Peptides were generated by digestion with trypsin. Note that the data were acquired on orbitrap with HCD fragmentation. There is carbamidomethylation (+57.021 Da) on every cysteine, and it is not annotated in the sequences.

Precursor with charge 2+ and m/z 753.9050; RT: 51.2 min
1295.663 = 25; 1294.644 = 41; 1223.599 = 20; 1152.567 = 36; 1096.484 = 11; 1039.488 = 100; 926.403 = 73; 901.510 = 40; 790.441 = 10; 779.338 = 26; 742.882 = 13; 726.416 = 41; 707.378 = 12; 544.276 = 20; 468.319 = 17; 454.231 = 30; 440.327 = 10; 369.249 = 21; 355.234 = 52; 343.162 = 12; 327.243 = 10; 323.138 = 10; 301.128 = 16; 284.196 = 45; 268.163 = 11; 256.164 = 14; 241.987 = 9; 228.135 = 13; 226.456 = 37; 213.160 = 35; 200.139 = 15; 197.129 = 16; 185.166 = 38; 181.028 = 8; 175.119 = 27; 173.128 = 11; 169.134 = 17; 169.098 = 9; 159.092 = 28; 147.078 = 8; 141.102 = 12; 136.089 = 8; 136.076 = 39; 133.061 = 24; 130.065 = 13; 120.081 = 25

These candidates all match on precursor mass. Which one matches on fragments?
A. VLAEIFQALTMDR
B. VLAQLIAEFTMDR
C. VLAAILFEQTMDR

C, i.e. VLAAILFEQTMDR. Matches among the b and y ions: 5 for A, 5 for B and 11 for C.

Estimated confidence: very strong
Annotated peaks:
175.119 y1
779.338 y6
926.403 y7
1039.488 y8
1152.567 y9
1223.599 y10
1294.644 y11
213.160 b2
284.196 b3
355.234 b4
468.319 b5
185.166 a2
256.164 internal-LAA
369.249 internal-LAAI
120.081 Imm-F